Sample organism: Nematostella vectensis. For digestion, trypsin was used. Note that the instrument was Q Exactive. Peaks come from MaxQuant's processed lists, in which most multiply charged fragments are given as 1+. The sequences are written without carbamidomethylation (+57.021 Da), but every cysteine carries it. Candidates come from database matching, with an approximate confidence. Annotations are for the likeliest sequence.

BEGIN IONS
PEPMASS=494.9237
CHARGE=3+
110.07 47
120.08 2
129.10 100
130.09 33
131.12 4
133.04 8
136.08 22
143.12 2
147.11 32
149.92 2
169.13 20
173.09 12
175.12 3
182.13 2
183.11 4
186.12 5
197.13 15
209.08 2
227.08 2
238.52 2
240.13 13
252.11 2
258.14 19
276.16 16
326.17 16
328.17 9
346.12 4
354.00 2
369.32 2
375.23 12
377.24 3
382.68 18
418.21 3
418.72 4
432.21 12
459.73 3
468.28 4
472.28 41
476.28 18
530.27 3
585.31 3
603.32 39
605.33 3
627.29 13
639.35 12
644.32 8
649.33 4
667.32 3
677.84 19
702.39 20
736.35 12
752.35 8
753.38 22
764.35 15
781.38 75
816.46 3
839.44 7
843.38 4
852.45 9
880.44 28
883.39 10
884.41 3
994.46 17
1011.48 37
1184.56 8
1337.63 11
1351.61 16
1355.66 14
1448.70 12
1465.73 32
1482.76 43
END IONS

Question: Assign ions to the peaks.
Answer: {"immonium H": 110.07, "y1-H2O+": 129.10, "y1-NH3+": 130.09, "immonium C(cam)": 133.04, "y1+": 147.11, "PV-CO internal": 169.13, "b2+": 186.12, "PV internal": 197.13, "NH internal": 252.11, "y2-H2O+": 258.14, "y2+": 276.16, "PVE internal": 326.17, "VMP internal": 328.17, "CAN internal": 346.12, "b7-NH3++": 382.68, "b8-NH3++": 432.21, "y4+": 472.28, "b5+": 530.27, "y5-H2O+": 585.31, "y5+": 603.32, "b6-NH3+": 627.29, "b6+": 644.32, "y11++": 649.33, "y12++": 677.84, "y6+": 702.39, "a7+": 753.38, "b7-NH3+": 764.35, "b7+": 781.38, "y7+": 839.44, "a8+": 852.45, "b8+": 880.44, "b9-NH3+": 994.46, "b9+": 1011.48, "y10+": 1184.56, "y12-NH3+": 1337.63, "p+": 1482.76}

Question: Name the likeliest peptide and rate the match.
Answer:
- KGLCANHVMPVEK (prob. 0.99)

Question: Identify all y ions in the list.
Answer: y1, y2, y4, y5, y6, y7, y10, y11 and y12.